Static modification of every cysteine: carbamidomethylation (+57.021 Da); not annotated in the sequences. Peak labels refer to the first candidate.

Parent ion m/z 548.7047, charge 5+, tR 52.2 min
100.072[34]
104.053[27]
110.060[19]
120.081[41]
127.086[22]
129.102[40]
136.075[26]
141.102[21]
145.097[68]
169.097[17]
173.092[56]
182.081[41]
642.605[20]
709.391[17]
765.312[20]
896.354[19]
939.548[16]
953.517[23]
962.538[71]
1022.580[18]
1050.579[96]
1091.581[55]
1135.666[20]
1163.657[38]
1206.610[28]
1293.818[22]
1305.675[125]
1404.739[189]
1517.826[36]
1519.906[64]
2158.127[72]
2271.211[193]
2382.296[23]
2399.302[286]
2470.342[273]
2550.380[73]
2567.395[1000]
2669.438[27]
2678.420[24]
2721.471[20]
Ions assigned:
120.081	imm(F)
141.102	internal-PA-CO
145.097	a2
169.097	internal-PA
173.092	b2
709.391	b13-NH3(2+)
962.538	y7
1091.581	y8
1206.610	y9
1305.675	y10
1404.739	y11
1517.826	y12
2158.127	y17
2271.211	y18
2382.296	y19-NH3
2399.302	y19
2470.342	y20
2550.380	y21-NH3
2567.395	y21
Suggested sequence: ATPAKLNRQNQIVVDEIRERLFE
Chance of being right: 0.99
Modifications: none
Precursor mass error: +1.6 ppm
Share of listed intensity explained: 81%
Bonds covered: 11 of 22
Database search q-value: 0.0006
Protein's organism: Mus musculus
Measured neutral mass: 2738.487 Da
Residues whose order the peaks leave open: A1-T2, N7-Q11, I17-E23

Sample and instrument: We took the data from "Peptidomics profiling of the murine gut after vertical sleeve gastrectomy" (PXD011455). The sample originates from Mus musculus. Sample conditions: extract: 80% acetonitrile supernatant, HLB solid phase extraction, reduced and alkylated peptides. These peptides were analyzed without prior protease digestion. MS used: Q Exactive.